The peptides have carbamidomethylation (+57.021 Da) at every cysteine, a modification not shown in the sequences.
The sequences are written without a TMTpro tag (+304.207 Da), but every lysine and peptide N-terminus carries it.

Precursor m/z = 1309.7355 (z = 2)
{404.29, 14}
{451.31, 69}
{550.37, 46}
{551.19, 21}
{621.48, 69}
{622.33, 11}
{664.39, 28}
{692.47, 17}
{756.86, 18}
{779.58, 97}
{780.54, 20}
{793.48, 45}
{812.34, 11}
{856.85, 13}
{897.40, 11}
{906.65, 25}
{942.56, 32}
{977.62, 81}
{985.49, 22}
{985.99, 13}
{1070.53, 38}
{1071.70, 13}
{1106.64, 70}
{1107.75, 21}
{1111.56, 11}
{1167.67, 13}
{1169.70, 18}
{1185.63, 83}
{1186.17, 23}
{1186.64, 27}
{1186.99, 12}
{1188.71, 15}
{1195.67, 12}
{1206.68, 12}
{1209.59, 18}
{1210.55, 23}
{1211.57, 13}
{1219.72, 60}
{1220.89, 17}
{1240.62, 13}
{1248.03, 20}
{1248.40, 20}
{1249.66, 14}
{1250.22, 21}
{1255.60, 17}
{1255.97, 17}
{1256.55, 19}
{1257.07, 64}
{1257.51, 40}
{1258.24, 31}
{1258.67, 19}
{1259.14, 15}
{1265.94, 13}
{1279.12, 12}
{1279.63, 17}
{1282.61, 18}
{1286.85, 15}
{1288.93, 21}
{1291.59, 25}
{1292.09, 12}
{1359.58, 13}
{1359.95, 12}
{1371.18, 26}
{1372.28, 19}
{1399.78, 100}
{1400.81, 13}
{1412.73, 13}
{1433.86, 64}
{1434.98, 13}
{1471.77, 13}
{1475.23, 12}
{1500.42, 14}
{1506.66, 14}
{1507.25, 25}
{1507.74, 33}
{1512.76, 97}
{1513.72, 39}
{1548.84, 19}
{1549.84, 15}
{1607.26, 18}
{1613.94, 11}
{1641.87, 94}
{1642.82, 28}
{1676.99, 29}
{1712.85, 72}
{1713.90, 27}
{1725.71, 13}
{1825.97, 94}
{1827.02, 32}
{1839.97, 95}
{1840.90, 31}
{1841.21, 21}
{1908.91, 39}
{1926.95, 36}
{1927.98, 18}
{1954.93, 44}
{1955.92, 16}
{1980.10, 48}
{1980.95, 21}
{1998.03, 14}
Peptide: VFLDYQDDVLEALTAAVK
How sure: 99%
Modifications: only the fixed ones
Monoisotopic mass: 2617.4500 Da
Intensity explained: 64%
Backbone bonds with an ion: 15 of 17
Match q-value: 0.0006
Protein match: Polyribonucleotide nucleotidyltransferase (pnp, A0A291QHG1)
Position in protein: 259-276
Protein's organism: Streptomyces formicae
Observed mass: 2617.456 Da
Annotated peaks: 404.29 = b1, 451.31 = y1, 550.37 = y2, 551.19 = y2 iso1, 621.48 = y3, 622.33 = y3 iso1, 664.39 = b3, 692.47 = y4, 779.58 = b4, 780.54 = b4 iso1, 793.48 = y5, 906.65 = y6, 942.56 = b5, 977.62 = y7, 1070.53 = b6, 1071.70 = b6 iso1, 1106.64 = y8, 1107.75 = y8 iso1, 1167.67 = b7-H2O, 1185.63 = b7, 1219.72 = y9, 1220.89 = y9 iso1, 1282.61 = b8-H2O, 1399.78 = b9, 1400.81 = b9 iso1, 1433.86 = y11, 1434.98 = y11 iso1, 1512.76 = b10, 1513.72 = b10 iso1, 1548.84 = y12, 1549.84 = y12 iso1, 1641.87 = b11, 1642.82 = b11 iso1, 1676.99 = y13, 1712.85 = b12, 1713.90 = b12 iso1, 1825.97 = b13, 1827.02 = b13 iso1, 1839.97 = y14, 1840.90 = y14 iso1, 1926.95 = b14, 1927.98 = b14 iso1, 1954.93 = y15, 1955.92 = y15 iso1, 1998.03 = b15

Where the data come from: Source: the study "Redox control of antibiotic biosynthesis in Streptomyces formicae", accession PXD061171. Source organism: Streptomyces formicae. Sample details: material: whole-cell biomass; medium: SFM agar; time: 5 days growth. Cleaved with trypsin. MS instrument: Orbitrap Eclipse | fragmentation: CID. Fragment tolerance: 0.5 m/z.